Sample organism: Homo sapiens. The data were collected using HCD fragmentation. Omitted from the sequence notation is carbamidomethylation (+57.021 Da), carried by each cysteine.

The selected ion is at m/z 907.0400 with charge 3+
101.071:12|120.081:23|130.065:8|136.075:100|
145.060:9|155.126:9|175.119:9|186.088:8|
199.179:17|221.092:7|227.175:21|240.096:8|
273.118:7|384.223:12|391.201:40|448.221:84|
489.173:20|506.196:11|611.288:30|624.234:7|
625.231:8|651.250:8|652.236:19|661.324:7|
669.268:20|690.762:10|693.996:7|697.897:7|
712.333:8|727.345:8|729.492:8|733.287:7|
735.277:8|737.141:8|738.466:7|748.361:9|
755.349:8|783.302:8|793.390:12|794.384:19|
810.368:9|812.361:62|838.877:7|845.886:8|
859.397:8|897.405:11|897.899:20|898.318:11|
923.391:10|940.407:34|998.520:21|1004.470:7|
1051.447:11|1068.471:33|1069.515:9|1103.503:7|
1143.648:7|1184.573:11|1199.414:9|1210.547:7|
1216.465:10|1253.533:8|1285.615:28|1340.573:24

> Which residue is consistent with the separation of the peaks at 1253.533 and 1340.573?
Difference 87.040, in line with serine (S) (residue mass 87.032).

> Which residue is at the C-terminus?
Lysine, i.e. K.

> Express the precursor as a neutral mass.
2718.098 Da, where the mass equals 3 times (m/z − 1.00728).

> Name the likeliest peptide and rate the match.
YGGGGNYNDFGNYSGQQQSNYGPM[+15.9949]K
Chance of being right: 99%

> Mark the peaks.
391.201 -> y3 +PM[+15.9949]K | 448.221 -> y4 +G | 611.288 -> y5 +Y | 812.361 -> y7 +SN | 940.407 -> y8 +Q | 1068.471 -> y9 +Q | 1253.533 -> y11 +GQ | 1340.573 -> y12 +S | 221.092 -> b2 +YG | 506.196 -> b6 | 669.268 -> b7 +Y | 783.302 -> b8 +N | 898.318 -> b9 +D | 1216.465 -> b12 +FGN | 384.223 -> y4-CH4SO | 661.324 -> y6-CH4SO | 748.361 -> y7-CH4SO | 923.391 -> y8-NH3 | 1004.470 -> y9-CH4SO | 1051.447 -> y9-NH3 | 489.173 -> b6-NH3 | 651.250 -> b7-H2O | 652.236 -> b7-NH3 | 145.060 -> int. SG | 186.088 -> int. GQ | 273.118 -> int. SGQ | 101.071 -> Q immonium | 120.081 -> F immonium | 136.075 -> Y immonium